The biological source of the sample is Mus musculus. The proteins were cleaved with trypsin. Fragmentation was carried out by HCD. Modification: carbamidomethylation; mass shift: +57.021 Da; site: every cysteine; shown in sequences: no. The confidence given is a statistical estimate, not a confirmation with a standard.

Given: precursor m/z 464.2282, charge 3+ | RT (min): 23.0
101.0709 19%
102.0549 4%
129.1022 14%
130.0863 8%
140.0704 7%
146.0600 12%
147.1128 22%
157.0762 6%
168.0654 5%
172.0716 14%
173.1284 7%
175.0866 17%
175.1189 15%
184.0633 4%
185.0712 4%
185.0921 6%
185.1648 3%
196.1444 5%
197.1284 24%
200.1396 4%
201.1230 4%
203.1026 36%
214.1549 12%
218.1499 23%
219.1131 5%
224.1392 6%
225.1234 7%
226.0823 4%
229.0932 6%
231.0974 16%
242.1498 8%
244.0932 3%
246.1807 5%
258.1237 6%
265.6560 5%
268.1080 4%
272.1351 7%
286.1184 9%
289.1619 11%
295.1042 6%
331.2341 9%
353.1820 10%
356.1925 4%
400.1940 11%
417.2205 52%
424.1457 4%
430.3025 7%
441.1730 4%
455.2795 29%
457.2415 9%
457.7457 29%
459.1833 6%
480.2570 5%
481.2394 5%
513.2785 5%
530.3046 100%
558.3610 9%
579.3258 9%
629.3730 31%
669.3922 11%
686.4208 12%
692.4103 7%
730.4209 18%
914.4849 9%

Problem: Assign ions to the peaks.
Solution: 175.12 [y(1) +R]; 289.16 [y(2) +N]; 417.22 [y(3) +Q]; 530.30 [y(4) +I]; 265.66 [y(4)++]; 629.37 [y(5) +V]; 730.42 [y(6) +T]; 231.10 [b(2) +TE]; 459.18 [b(5) +NGG]; 272.14 [y(2)-NH3]; 400.19 [y(3)-NH3]; 513.28 [y(4)-NH3]; 914.48 [y(7)-H2O]; 457.75 [y(7)-H2O++]; 441.17 [b(5)-H2O]; 203.10 [a(2)]; 172.07 [internal NG]; 173.13 [internal TV-CO]; 201.12 [internal TV]; 214.15 [internal IQ-CO]; 226.08 [internal EN-H2O]; 229.09 [internal NGG]; 242.15 [internal IQ]; 244.09 [internal EN]; 356.19 [internal IQN]; 101.07 [immonium Q]; 102.05 [immonium E]

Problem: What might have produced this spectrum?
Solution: TENGGW(ox)TVIQNR
Chance of being right: 90%

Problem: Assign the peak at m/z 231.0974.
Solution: Identity of m/z 231.0974: b(2) - the first 2 residues (TE), charge 1+.

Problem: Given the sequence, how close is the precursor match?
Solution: From the calculated m/z, 464.2285, an error of -0.7 ppm follows.